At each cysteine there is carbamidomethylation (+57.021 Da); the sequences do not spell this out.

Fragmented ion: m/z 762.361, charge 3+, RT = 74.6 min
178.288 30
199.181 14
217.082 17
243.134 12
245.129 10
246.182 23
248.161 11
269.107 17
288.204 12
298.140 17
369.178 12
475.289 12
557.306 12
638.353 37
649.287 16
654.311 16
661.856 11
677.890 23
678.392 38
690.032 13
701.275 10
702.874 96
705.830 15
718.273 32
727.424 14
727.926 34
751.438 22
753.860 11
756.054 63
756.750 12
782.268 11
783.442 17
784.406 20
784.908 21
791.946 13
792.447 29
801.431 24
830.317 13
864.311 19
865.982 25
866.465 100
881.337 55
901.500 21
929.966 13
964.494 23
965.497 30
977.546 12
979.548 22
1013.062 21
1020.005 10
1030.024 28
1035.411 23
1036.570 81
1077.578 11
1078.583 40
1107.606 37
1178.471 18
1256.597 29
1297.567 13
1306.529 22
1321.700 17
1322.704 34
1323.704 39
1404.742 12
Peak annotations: 248.161 is y2, 298.140 is internal-PGE[+14.0157], 369.178 is internal-PGE[+14.0157]A, 475.289 is y4, 638.353 is y5, 702.874 is y13^2, 718.273 is b6, 751.438 is y6, 784.406 is y14^2, 784.908 is y14^2 M+1, 864.311 is b7-17, 866.465 is y7, 881.337 is b7, 979.548 is y8, 1035.411 is b9, 1036.570 is y9, 1107.606 is y10, 1178.471 is b10, 1306.529 is b12, 1404.742 is y13
Sequence: VNEDEMYPGE[+14.0157]AGIDIYNLTK - 0.90
PTMs: methylation on E10
Chemical formula: C100H153N23O36S
Cleavages seen: 11 of 19
Source protein: DNA-directed RNA polymerase subunit beta (rpoB, P0A8V4)
Organism: Escherichia coli
Residues whose order the peaks leave open: V1-M6, P8-G9, N17-L18, T19-K20

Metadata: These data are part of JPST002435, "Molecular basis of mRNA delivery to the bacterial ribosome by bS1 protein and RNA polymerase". This one is from Escherichia coli. Recorded for this sample: fraction: peptide SEC fraction 7. enzyme=trypsin. Fragmentation by HCD; spectra measured on Orbitrap Fusion Lumos.